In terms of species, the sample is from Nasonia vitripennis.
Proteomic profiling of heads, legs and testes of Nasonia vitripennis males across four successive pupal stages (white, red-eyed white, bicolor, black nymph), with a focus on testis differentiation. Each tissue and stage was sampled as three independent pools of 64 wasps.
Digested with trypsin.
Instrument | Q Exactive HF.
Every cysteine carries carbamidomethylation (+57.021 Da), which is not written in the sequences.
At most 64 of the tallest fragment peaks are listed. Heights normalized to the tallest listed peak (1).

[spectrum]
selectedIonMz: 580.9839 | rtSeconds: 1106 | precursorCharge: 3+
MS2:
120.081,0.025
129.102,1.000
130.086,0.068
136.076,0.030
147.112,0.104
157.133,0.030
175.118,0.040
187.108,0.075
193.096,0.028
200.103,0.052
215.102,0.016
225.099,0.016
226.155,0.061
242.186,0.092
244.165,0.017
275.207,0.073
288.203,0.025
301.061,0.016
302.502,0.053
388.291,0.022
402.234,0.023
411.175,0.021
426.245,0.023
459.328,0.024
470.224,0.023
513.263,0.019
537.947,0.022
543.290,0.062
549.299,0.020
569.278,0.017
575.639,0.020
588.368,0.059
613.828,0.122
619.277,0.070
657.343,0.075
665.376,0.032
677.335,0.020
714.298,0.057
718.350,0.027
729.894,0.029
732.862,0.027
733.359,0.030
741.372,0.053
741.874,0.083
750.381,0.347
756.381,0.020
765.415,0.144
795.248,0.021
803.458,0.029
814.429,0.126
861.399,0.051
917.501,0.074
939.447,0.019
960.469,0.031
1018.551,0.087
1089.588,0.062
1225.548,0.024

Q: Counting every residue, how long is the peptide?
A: Residues: 15.

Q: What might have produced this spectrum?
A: IKWSHATNSQEALKK - 99%

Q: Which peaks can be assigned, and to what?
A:
mz,ion
129.102,y1-18
750.381,y13^2+
814.429,y14^2+
613.828,y11^2+
147.112,y1
242.186,b2
1018.551,y9
741.874,y13-17^2+
657.343,y12^2+
917.501,y8
275.207,y2
130.086,y1-17
543.290,y14^3+
1089.588,y10
588.368,y5
741.372,y13-18^2+
803.458,y7
459.328,y4
402.234,y7^2+
388.291,y3
411.175,internal WSH
677.335,b12^2+
513.263,b9^2+
225.099,internal SH